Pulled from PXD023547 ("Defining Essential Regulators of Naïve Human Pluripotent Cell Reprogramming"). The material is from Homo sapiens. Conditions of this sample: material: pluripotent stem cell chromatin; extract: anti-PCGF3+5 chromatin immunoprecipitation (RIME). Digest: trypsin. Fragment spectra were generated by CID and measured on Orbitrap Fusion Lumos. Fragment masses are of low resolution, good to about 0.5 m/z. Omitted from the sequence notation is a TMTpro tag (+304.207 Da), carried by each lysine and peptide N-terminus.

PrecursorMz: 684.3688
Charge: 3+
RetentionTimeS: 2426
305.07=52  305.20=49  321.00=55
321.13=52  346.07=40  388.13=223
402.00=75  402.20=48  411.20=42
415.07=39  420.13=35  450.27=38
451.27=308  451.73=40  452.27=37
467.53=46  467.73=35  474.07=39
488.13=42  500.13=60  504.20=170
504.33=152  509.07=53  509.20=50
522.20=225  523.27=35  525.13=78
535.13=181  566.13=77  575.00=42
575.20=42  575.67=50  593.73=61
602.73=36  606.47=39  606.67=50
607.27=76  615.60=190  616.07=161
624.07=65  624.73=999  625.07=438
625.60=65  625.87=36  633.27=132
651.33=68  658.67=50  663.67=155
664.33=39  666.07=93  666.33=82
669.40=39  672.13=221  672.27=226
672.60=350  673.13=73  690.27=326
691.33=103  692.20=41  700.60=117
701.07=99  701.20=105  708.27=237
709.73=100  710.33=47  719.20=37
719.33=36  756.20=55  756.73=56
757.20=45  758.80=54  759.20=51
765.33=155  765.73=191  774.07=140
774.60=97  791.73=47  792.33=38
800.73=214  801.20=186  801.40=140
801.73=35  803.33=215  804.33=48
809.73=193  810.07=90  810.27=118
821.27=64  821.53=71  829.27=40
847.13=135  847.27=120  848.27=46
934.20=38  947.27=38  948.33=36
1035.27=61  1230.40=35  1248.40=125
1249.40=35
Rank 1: unknown
Neutral mass: 2050.085 Da